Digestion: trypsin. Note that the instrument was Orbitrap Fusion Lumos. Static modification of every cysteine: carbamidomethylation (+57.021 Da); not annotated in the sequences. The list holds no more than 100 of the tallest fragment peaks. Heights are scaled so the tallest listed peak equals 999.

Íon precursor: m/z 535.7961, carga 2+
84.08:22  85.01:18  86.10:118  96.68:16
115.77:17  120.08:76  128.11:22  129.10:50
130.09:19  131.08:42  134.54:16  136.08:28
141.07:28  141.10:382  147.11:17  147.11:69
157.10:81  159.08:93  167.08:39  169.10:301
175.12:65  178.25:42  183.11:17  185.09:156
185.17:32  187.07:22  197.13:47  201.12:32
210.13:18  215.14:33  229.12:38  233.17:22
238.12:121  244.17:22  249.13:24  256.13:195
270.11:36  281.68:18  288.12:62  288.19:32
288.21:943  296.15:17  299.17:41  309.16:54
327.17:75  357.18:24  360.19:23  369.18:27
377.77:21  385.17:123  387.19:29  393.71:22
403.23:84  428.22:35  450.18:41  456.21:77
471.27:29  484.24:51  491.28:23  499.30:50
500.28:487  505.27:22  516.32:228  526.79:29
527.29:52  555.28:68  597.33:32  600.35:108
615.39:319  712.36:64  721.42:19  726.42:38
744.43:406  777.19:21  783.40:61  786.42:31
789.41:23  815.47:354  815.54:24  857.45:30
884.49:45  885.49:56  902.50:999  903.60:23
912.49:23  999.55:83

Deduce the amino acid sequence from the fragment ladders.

Precursor m/z 535.7961, charge 2+, neutral mass 1069.578 Da.

In the y series, reading runs from the C-terminus and begins at water plus a proton (19.018):
y1 175.12: +156.10 = R
y2 288.21: +113.09 = L/I
y3 403.23: +115.02 = D
y4 516.32: +113.09 = L/I
y5 615.39: +99.07 = V
y6 744.43: +129.04 = E
y7 815.47: +71.04 = A
y8 902.50: +87.03 = S
y9 999.55: +97.05 = P
Last y -> MH+ (whole peptide): 71.03 = A

b series (read from the N-terminus; start 1.007, a proton):
b2 169.10: +168.09 = a gap consistent with A + P
b3 256.13: +87.03 = S
b4 327.17: +71.04 = A
b5 456.21: +129.04 = E
b6 555.28: +99.07 = V
b8 783.40: +228.12 = a gap consistent with D + L/I, or E + V
Delta (MH+ - H2O - last b): 269.17 = a gap consistent with L/I + R

The peptide comes out as APSAEVIDLR, calculated mass 1069.577 Da. The steps do not tell L from I, so the letters chosen there are not shown by the ladders.

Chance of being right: 99%
Annotation: {"y1": 175.12, "y2": 288.21, "y3": 403.23, "y4": 516.32, "y5": 615.39, "y6": 744.43, "y7": 815.47, "y8": 902.50, "y9": 999.55, "y9++": 500.28, "b2": 169.10, "b3": 256.13, "b4": 327.17, "b5": 456.21, "b6": 555.28, "b8": 783.40, "y6-H2O": 726.42, "y8-H2O": 884.49, "y9-H2O++": 491.28, "b3-H2O": 238.12, "b4-H2O": 309.16, "a2": 141.10, "a4": 299.17, "a5": 428.22, "precursor-H2O++": 526.79, "precursor-NH3++": 527.29, "int(SA-CO)": 131.08, "int(SA-H2O)": 141.07, "int(PS-CO)": 157.10, "int(SA)": 159.08, "int(PS-H2O)": 167.08, "int(PS)": 185.09, "int(EV-CO)": 201.12, "int(EV)": 229.12, "int(SAE-H2O)": 270.11, "int(SAE)": 288.12, "int(PSAE)": 385.17, "int(SAEV)": 387.19, "int(PSAEV)": 484.24, "int(PSAEVI)": 597.33, "imm. L/I": 86.10}